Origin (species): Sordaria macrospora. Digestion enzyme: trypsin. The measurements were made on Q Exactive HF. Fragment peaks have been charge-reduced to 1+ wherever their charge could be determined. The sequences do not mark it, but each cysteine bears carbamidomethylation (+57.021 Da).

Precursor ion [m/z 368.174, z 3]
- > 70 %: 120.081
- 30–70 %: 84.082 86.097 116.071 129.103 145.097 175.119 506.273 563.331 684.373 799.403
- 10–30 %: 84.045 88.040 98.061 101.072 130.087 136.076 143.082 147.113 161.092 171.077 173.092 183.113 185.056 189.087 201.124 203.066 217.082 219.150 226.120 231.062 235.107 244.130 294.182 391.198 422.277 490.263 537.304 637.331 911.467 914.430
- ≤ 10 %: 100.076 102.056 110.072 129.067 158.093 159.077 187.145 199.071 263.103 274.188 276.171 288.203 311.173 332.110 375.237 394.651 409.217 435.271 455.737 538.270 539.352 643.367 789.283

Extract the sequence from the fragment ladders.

Charge 3+ and m/z 368.174 put the neutral mass of the precursor at 1101.500 Da.

y ions: C-terminus first, starting mass water plus a proton (19.018):
y1 147.113: +128.095 = K
y2 294.182: +147.069 = F
y3 422.277: +128.095 = K
y4 537.304: +115.027 = D
y5 684.373: +147.069 = F
y6 799.403: +115.030 = D
y7 914.430: +115.027 = D
Taking the last y ion from MH+ leaves 188.08 = a gap (could be G + M, or S + T, in either order)

Sequence with mass gaps: <188.08>DDFDKFK.

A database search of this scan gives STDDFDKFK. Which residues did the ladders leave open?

ST accounts for the 188.08 gap (calc. 188.080).
Whole peptide: calculated 1101.498 Da, measured 1101.500.

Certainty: confident, 99%
Matched peaks: 84.082 -> K-NH3 immonium | 88.040 -> D immonium | 120.081 -> F immonium | 129.103 -> y1-H2O | 130.087 -> y1-NH3 | 147.113 -> y1 | 161.092 -> a2 | 171.077 -> b2-H2O | 189.087 -> b2 | 276.171 -> y2-H2O | 294.182 -> y2 | 332.110 -> int TDD | 391.198 -> y6-H2O++ | 422.277 -> y3 | 537.304 -> y4 | 538.270 -> int FDKF | 684.373 -> y5 | 799.403 -> y6 | 914.430 -> y7